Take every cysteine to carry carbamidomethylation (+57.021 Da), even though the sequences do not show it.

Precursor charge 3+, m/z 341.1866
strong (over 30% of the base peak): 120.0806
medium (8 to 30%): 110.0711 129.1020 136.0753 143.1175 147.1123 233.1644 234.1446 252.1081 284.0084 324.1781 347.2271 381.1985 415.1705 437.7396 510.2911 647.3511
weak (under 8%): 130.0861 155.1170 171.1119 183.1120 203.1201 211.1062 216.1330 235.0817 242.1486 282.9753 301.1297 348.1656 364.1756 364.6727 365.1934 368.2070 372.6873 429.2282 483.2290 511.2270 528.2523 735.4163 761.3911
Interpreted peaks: 147.1123 [y1], 234.1446 [y2], 347.2271 [y3], 510.2911 [y4], 647.3511 [y5], 324.1781 [y5²⁺], 761.3911 [y6], 381.1985 [y6²⁺], 437.7396 [y7²⁺], 129.1020 [y1-H2O], 130.0861 [y1-NH3], 216.1330 [y2-H2O], 372.6873 [y6-NH3²⁺], 429.2282 [y7-NH3²⁺], 233.1644 [a2], 252.1081 [NH internal], 301.1297 [HY internal], 365.1934 [LNH internal], 415.1705 [NHY internal], 528.2523 [LNHY internal], 110.0711 [imm. H], 120.0806 [imm. F], 136.0753 [imm. Y]
Proposed peptide: FLNHYLSK
Conf.: very strong, 99%
Modified residues: none | Formula: C49H72N12O12 | Calculated monoisotopic mass: 1020.5393 Da | Error: -1.3 ppm | From protein: Prostaglandin reductase 3 (PTGR3, Q8N4Q0) | Position in protein: 304-311 | Protein's organism: Homo sapiens | Order not fixed by the main ion series: none

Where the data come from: The sample was taken from Homo sapiens. Fragment ions were generated by HCD.